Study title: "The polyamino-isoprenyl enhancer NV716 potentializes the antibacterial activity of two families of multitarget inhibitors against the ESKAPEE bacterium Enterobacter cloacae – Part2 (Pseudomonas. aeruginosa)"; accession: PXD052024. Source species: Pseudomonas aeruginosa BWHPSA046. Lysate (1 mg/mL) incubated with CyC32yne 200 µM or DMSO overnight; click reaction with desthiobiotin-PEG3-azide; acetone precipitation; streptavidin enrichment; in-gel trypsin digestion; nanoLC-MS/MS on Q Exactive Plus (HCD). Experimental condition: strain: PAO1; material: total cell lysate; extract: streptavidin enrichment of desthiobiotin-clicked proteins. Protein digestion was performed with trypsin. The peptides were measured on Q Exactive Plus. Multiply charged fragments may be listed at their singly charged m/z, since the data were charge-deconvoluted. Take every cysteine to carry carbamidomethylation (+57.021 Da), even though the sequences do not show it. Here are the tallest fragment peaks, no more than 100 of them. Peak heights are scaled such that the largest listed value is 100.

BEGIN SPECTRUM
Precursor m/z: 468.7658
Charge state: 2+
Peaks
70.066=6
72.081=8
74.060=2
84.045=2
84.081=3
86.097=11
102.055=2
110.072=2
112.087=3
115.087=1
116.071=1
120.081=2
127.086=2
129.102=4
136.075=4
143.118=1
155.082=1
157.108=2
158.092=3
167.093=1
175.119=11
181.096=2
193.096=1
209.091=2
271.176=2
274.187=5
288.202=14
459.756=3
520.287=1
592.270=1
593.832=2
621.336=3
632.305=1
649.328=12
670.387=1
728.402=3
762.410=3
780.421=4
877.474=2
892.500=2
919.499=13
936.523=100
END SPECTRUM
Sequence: RTVYELR [very strong]
Modifications: none
Theoretical neutral mass: 935.5189 Da
Intensity explained: 77%
Protein match: DNA gyrase subunit A (gyrA, P48372)
Residues: 366-372
Neutral mass: 935.517 Da
Explained peaks: 175.119 = y1 +R; 288.202 = y2 +L; 780.421 = y6; 520.287 = b4; 649.328 = b5 +E; 762.410 = b6 +L; 157.108 = y1-H2O; 158.092 = y1-NH3; 271.176 = y2-NH3; 632.305 = b5-NH3; 621.336 = a5; 459.756 = precursor-H2O²⁺; 936.523 = precursor; 72.081 = V immonium; 74.060 = T immonium; 84.045 = E-H2O immonium; 86.097 = L/I immonium; 102.055 = E immonium; 112.087 = R-NH3 immonium; 136.075 = Y immonium